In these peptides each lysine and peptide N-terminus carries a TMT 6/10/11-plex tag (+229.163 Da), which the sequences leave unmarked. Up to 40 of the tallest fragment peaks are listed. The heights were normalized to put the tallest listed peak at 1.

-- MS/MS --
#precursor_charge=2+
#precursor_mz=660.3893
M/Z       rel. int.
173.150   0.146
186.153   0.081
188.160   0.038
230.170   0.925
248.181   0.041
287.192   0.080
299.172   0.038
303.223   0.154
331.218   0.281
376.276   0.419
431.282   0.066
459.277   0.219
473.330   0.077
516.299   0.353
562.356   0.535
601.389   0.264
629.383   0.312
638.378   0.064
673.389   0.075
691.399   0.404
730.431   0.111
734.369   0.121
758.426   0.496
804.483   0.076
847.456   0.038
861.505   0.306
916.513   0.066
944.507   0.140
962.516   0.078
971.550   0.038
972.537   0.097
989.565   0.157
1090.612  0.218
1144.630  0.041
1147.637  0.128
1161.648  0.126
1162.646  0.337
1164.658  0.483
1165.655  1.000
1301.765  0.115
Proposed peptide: TQGIEWK
P(correct): 99%
Modifications: only the fixed ones
Formula: C55[13C]8H100N12[15N]2O16
Calculated monoisotopic mass: 1318.7651 Da
Error: -0.8 ppm
Intensity explained: 63%
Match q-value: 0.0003
From protein: Calpain-2 catalytic subunit (CAPN2, A0A8C0SUD0)
Stretches of unproven order: none
Peak annotations:
| m/z | ion |
|---|---|
| 230.170 | tag ion |
| 562.356 | y2+ |
| 758.426 | b5+ |
| 376.276 | y1+ |
| 691.399 | y3+ |
| 516.299 | b3+ |
| 629.383 | b4+ |
| 861.505 | y5+ |
| 331.218 | b1+ |
| 601.389 | a4+ |
| 459.277 | b2+ |
| 989.565 | y6+ |
| 303.223 | a1+ |
| 944.507 | b6+ |
| 730.431 | a5+ |
| 972.537 | y6-NH3+ |
| 804.483 | y4+ |
| 673.389 | y3-H2O+ |
| 916.513 | a6+ |
| 431.282 | a2+ |
| 299.172 | int(QGI) |
| 971.550 | y6-H2O+ |

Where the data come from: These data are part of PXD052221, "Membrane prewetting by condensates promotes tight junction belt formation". The sample originates from Canis lupus familiaris. Recorded for this sample: strain: MDCK-II. Proteins were subjected to digestion with trypsin. Data were collected on Orbitrap Fusion Lumos.